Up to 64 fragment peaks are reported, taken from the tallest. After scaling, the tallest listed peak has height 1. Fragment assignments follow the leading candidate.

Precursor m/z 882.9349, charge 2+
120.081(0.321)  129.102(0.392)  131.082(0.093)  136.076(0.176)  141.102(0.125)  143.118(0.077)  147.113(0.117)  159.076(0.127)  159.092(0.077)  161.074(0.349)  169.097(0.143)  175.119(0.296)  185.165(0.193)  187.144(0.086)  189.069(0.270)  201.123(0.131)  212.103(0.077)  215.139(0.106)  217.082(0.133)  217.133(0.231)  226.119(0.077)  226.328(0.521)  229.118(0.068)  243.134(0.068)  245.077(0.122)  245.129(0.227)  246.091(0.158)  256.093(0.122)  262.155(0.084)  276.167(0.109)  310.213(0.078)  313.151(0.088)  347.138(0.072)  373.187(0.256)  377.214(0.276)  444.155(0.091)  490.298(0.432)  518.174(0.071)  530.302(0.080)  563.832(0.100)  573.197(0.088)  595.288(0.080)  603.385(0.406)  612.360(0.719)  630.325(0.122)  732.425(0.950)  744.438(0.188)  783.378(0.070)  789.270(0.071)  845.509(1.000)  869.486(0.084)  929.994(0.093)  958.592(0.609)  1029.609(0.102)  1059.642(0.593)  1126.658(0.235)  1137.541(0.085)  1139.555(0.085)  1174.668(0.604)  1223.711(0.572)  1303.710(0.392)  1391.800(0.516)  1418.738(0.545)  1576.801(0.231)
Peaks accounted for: 161.074 a_2, 175.119 y_1, 187.144 int TL-CO, 189.069 b_2, 215.139 int TL, 217.082 int TD, 243.134 int IE, 245.077 int DE, 246.091 b_3, 276.167 y_2, 347.138 b_4, 377.214 y_3, 444.155 b_5-H2O, 490.298 y_4, 573.197 b_6-H2O, 603.385 y_5, 732.425 y_6, 789.270 b_8-H2O, 845.509 y_7, 958.592 y_8, 1059.642 y_9, 1174.668 y_10, 1303.710 y_11, 1418.738 y_12, 1576.801 y_14
Possible peptides:
1. GMGTDEDTLIEILTTR, probability 99%
PTMs: none | Elemental formula: C73H125N19O29S | Calculated monoisotopic mass: 1763.8611 Da | Cleavages seen: 14 of 15 | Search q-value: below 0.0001 | Source protein: Annexin A3 (Anxa3, P14669) | Organism: Rattus norvegicus | Order not fixed by the main ion series: G1-M2
Likely also present: ASNPFLPSGAPATGPSVTNPFQPAPPATLTLNQLR, 4+, precursor 883.21. Ions: 159.076 b_2, 530.302 y_4, 630.325 b_6, 744.438 y_6, 1029.609 y_9, 1126.658 y_10, 1223.711 y_11, 1391.800 y_13

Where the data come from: Species of origin: Rattus norvegicus. Sample details: strain: Brown Norway; material: visual cortex; treatment: orchiectomy. Digest: trypsin. Mass spectrometer: Orbitrap Exploris 480.